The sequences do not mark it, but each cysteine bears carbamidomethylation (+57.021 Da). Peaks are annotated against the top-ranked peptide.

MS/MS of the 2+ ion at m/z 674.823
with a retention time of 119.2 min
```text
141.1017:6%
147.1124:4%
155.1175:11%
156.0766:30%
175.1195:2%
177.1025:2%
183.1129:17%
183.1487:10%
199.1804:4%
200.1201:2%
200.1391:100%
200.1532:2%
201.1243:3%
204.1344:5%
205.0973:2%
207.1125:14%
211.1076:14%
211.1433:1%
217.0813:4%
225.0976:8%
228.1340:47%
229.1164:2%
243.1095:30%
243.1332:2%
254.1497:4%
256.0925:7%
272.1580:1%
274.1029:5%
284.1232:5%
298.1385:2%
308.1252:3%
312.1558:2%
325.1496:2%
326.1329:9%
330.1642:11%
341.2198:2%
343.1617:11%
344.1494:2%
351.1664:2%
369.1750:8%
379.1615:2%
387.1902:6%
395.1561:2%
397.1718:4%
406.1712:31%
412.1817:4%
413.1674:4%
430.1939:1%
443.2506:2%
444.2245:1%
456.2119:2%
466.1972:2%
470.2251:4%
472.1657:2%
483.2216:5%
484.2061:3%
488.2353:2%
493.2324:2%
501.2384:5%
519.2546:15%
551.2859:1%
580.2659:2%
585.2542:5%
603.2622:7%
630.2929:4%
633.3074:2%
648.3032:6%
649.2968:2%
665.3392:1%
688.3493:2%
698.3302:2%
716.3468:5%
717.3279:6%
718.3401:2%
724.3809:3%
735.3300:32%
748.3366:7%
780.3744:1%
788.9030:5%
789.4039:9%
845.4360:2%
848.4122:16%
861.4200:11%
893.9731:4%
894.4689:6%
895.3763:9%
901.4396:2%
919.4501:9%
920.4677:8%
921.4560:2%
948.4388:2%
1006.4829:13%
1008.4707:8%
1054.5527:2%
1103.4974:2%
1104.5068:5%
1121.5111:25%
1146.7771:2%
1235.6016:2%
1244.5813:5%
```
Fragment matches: 156.0766 is y1 | 183.1129 is LS-18 internal | 200.1391 is a2 | 201.1243 is LS internal | 211.1076 is b2-17 | 217.0813 is SE internal | 225.0976 is y2-18 | 228.1340 is b2 | 229.1164 is LD internal | 243.1095 is y2 | 243.1332 is EI internal | 254.1497 is SAL-18 internal | 256.0925 is DSA-18 internal | 272.1580 is SAL internal | 274.1029 is DSA internal | 312.1558 is LSE-18 internal | 325.1496 is b3-18 | 326.1329 is b3-17 | 330.1642 is LSE internal | 343.1617 is b3 | 387.1902 is LDSA internal | 406.1712 is y3 | 412.1817 is b4-18 | 413.1674 is b4-17 | 430.1939 is b4 | 443.2506 is LSEI internal | 483.2216 is b5-18 | 484.2061 is b5-17 | 493.2324 is SEIY internal | 519.2546 is y4 | 630.2929 is y5-18 | 648.3032 is y5 | 717.3279 is y6-18 | 735.3300 is y6 | 848.4122 is y7 | 901.4396 is y8-18 | 919.4501 is y8 | 1006.4829 is y9 | 1103.4974 is y10-18 | 1121.5111 is y10
Possible sequences:
1. NLDSALSEIYSH: 99%
Monoisotopic mass: 1347.6307 Da; Intensity explained: 68%; Cleavages seen: 10 of 11

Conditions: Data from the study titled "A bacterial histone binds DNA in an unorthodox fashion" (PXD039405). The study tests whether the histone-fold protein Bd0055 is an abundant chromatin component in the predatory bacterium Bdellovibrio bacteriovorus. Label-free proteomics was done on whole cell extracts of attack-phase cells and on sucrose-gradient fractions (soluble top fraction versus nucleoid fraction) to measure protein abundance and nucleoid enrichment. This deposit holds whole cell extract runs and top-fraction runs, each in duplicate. The sample: organism: Bdellovibrio bacteriovorus; material: cells; extract: whole cell extract; method: Q Exactive, HCD, 120 min gradient. The protease used was trypsin. How were the ions fragmented? By HCD.